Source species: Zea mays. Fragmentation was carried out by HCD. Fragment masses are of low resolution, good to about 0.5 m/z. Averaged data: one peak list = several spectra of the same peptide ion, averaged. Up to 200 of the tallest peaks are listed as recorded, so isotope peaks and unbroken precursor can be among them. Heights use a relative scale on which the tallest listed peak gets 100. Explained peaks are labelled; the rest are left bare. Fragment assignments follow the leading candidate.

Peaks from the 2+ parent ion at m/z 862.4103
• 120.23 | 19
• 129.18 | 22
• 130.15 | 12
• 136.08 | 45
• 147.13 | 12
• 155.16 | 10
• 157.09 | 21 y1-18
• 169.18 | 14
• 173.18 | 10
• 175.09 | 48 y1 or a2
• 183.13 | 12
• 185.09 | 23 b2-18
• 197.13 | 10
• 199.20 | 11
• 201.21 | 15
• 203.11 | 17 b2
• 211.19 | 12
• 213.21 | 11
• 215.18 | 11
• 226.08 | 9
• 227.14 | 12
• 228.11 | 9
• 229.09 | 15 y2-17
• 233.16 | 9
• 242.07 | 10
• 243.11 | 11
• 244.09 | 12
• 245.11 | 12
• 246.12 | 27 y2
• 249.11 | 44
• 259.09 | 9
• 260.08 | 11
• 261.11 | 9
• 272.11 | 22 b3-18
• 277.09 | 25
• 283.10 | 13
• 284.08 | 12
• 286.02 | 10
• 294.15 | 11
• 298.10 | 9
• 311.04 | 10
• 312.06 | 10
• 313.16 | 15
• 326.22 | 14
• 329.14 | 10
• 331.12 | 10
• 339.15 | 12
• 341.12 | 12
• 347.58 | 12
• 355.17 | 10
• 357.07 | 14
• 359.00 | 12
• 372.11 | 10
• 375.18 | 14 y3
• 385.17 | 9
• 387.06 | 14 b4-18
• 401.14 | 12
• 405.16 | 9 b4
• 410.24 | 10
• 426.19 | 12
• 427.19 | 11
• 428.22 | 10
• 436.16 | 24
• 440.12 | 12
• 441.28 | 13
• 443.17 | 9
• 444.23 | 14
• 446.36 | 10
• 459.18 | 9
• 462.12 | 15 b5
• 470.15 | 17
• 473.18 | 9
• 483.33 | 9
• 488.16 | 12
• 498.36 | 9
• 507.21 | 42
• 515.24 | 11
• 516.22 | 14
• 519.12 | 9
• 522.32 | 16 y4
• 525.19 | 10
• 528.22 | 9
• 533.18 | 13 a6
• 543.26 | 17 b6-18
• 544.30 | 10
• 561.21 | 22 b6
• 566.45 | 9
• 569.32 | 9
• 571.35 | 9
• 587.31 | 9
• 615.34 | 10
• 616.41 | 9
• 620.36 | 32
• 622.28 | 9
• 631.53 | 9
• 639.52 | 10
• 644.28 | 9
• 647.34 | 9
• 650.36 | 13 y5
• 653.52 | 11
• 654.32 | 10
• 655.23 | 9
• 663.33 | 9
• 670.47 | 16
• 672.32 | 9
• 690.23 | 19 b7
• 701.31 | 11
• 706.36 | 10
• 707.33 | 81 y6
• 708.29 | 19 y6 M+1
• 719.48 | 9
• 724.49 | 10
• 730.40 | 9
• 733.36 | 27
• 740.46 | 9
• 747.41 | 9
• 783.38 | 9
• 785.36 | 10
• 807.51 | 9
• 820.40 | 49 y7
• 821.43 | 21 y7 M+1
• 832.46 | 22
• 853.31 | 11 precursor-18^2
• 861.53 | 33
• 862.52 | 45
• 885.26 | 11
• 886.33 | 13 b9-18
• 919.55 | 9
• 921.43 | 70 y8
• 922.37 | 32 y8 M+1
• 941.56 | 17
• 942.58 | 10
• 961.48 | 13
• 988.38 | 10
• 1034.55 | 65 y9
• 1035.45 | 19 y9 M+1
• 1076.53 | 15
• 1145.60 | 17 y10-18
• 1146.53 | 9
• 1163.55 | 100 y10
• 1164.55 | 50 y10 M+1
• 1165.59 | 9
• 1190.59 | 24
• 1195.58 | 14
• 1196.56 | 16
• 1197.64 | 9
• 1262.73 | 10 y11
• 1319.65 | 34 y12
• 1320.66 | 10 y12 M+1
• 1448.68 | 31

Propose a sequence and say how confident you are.
DSSDGVELTIGQFEAR (secure)